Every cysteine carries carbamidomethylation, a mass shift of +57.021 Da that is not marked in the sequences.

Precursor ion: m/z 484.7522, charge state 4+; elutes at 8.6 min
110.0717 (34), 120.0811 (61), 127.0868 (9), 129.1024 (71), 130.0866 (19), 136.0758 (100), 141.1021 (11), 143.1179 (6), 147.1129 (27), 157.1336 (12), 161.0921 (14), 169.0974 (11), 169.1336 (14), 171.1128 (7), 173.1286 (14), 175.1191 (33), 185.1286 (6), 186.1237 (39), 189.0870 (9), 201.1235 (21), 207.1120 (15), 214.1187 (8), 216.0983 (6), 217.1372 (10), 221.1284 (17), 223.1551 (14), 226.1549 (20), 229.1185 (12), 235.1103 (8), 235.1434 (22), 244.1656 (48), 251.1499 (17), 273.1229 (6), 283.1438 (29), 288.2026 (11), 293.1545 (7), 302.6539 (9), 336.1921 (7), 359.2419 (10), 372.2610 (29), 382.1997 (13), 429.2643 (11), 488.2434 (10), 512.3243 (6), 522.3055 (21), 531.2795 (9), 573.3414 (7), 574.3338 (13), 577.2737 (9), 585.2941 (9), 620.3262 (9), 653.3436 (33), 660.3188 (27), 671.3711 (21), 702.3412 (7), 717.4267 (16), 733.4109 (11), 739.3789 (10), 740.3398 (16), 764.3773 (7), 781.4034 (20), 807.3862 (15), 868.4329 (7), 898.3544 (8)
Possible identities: {"NVYVEAKGEQFPSDPKK": "90%"}
PTMs: none | Theoretical neutral mass: 1934.9738 Da | Precursor error: +3.0 ppm | Bonds covered: 4 of 16 | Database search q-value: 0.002 | Species: Brachypodium distachyon
Matched peaks: [(120.0811, "immonium F"), (129.1024, "y1-H2O"), (130.0866, "y1-NH3"), (136.0758, "immonium Y"), (147.1129, "y1"), (186.1237, "a2"), (214.1187, "b2"), (235.1434, "y4-H2O^2"), (336.1921, "y6^2"), (372.2610, "y3"), (671.3711, "y6")]

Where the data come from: Taxonomy: Brachypodium distachyon. The study looks for proteins that interact with the Brachypodium distachyon Regulator of Stress and Flowering protein (BdRFS) in healthy leaf tissue. An N-terminally His-SUMO-tagged BdRFS, truncated by its first 45 residues to make it soluble, was used as bait for co-immunoprecipitation, and the eluted proteins were identified by LC-MS/MS. Conditions of this sample: material: leaf; health: healthy; extract: co-immunoprecipitation eluate, in-gel trypsin digest. Protein cleavage by trypsin. MS instrument: Q Exactive HF | fragmentation: HCD.